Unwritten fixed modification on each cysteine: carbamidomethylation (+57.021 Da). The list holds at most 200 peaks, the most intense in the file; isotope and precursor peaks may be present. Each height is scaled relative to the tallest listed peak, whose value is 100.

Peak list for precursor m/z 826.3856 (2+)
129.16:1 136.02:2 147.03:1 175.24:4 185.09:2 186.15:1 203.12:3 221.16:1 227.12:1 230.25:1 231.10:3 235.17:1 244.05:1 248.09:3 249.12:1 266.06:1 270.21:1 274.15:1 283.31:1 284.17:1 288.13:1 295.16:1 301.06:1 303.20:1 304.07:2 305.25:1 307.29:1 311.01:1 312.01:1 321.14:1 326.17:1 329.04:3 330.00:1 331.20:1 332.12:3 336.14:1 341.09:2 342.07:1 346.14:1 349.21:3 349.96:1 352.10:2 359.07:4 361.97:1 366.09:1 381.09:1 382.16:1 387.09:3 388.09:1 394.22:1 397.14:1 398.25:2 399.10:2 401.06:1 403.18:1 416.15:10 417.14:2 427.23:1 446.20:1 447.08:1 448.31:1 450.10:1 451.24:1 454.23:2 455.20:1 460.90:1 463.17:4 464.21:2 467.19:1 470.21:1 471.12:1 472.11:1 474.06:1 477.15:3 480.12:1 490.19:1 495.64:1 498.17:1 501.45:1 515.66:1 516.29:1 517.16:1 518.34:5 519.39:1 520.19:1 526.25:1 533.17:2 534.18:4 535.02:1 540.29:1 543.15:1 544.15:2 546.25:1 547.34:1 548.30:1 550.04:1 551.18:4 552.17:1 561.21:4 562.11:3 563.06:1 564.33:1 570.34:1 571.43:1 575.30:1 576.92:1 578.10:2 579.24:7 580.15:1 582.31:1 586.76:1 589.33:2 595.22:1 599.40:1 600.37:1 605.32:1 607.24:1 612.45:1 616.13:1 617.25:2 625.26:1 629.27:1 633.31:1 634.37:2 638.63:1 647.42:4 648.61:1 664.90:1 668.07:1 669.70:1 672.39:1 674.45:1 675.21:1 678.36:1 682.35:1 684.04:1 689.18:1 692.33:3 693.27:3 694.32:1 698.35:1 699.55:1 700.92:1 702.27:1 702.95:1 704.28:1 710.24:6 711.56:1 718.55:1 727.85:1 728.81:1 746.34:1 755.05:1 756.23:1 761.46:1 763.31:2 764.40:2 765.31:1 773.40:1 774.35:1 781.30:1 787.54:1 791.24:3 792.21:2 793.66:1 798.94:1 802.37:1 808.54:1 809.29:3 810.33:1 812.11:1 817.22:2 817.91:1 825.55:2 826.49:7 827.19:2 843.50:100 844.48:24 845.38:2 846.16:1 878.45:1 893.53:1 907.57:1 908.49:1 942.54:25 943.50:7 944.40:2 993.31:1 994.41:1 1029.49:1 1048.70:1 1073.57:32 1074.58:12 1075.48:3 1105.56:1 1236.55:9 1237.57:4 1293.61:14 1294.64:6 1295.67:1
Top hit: DDQGYMVPVETIER [0.99]
Modifications: none
Chemical formula: C70H110N18O26S
Mass error: +0.4 ppm
Bonds covered: 8 of 13
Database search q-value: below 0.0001
Observed mass: 1650.757 Da
Order taken from the database: P8-E10, T11-E13
Identified fragments: 843.50 -> y7 | 1073.57 -> y9 | 942.54 -> y8 | 844.48 -> y7 M+1 | 1293.61 -> y11 | 1074.58 -> y9 M+1 | 416.15 -> b4 | 1236.55 -> y10 | 579.24 -> b5 | 943.50 -> y8 M+1 | 1294.64 -> y11 M+1 | 710.24 -> b6 | 518.34 -> y4 | 359.07 -> b3 | 1237.57 -> y10 M+1 | 561.21 -> b5-H2O | 175.24 -> y1 | 551.18 -> a5 | 203.12 -> a2 | 692.33 -> b6-H2O | 791.24 -> b7-H2O | 231.10 -> b2 | 809.29 -> b7 | 398.25 -> b4-H2O | 136.02 -> immonium Y | 792.21 -> b7-H2O M+1 | 580.15 -> b5 M+1 | 519.39 -> y4 M+1 | 810.33 -> b7 M+1

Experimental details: Digestion was done with trypsin. Acquisition details: instrument Orbitrap Fusion, fragmentation HCD. Expect fragment mass errors of up to 0.5 m/z.